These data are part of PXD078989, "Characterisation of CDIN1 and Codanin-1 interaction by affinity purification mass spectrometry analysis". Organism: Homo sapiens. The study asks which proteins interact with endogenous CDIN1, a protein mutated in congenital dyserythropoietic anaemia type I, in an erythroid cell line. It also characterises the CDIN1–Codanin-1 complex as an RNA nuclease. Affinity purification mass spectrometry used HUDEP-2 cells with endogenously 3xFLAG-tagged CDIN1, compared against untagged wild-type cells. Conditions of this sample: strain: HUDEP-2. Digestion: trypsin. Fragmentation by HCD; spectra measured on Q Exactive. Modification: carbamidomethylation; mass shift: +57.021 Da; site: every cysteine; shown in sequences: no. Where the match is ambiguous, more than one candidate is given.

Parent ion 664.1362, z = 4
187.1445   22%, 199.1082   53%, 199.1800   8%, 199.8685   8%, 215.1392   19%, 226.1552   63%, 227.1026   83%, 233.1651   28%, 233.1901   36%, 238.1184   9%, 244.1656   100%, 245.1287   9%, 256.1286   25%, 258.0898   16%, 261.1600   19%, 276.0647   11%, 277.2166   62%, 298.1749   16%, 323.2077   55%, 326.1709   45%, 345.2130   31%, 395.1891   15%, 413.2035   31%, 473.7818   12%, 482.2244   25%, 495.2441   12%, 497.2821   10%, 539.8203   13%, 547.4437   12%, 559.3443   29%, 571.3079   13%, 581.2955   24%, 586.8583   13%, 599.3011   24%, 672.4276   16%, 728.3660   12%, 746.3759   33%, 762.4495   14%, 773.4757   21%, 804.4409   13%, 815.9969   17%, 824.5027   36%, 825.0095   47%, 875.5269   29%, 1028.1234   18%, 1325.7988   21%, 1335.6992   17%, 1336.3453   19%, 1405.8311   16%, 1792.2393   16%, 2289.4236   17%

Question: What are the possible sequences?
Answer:
1. PEVSSVFIFPPKPKDVLTITLTPK (99%)

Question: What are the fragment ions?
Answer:
187.1445,internal LT-CO
199.1082,a2
215.1392,internal LT
226.1552,y2-H2O
227.1026,b2
233.1651,internal FI-CO
244.1656,y2
245.1287,internal FP
261.1600,internal FI
298.1749,a3
323.2077,internal PPK
326.1709,b3
345.2130,y3
395.1891,b4-H2O
413.2035,b4
482.2244,b5-H2O
559.3443,y5
571.3079,a6
581.2955,b6-H2O
599.3011,b6
672.4276,y6
728.3660,b7-H2O
746.3759,b7
773.4757,y7
815.9969,y15-NH3++
824.5027,y15++
825.0095,y15++ M+1
1028.1234,y18++
1325.7988,y12

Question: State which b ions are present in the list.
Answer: b2, b3, b4, b6 and b7.

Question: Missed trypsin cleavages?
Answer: No cut occurred after K14, so the count is 1.

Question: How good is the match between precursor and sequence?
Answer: Computed m/z 664.1358, giving +0.6 ppm error.